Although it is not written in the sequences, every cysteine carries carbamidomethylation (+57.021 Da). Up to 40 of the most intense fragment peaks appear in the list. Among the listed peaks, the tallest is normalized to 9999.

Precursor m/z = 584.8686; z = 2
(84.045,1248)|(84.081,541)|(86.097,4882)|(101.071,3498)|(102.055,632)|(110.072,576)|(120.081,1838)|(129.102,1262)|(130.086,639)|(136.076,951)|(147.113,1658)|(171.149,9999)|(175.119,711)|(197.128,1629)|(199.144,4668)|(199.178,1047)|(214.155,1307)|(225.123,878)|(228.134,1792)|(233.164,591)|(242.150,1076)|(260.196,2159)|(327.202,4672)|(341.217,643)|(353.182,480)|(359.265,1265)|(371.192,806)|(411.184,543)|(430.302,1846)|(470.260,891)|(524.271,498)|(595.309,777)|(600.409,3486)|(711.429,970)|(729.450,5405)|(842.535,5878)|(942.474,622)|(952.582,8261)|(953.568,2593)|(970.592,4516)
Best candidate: VVQIEGLAVLK, probability 99%
PTMs: none; Formula: C54H97N13O15; Calculated monoisotopic mass: 1167.7227 Da; Mass error: -0.1 ppm; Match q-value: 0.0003
Annotated peaks: y_1 (147.113) | y_2 (260.196) | y_3 (359.265) | y_4 (430.302) | y_6 (600.409) | y_7 (729.450) | y_8 (842.535) | y_9 (970.592) | b_2 (199.144) | b_3 (327.202) | y_1-H2O (129.102) | y_1-NH3 (130.086) | y_9-H2O (952.582) | y_9-NH3 (953.568) | a_2 (171.149) | internal QI-CO (214.155) | internal VQ (228.134) | internal QI (242.150) | internal VQI (341.217) | internal QIE-H2O (353.182) | internal QIE (371.192) | internal VQIE (470.260) | imm. E-H2O (84.045) | imm. K-NH3 (84.081) | imm. L/I (86.097) | imm. Q (101.071) | imm. E (102.055)

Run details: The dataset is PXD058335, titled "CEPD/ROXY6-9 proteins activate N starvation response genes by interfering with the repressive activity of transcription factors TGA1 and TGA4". Species: Arabidopsis thaliana. The sample: strain: Col-0; material: root; treatment: biotin 150 µM, 1 h; extract: streptavidin pull-down of biotinylated proteins. The enzyme used for digestion was trypsin. Tandem mass spectra were obtained on Q Exactive HF. Peaks come from MaxQuant's processed lists, in which most multiply charged fragments are given as 1+.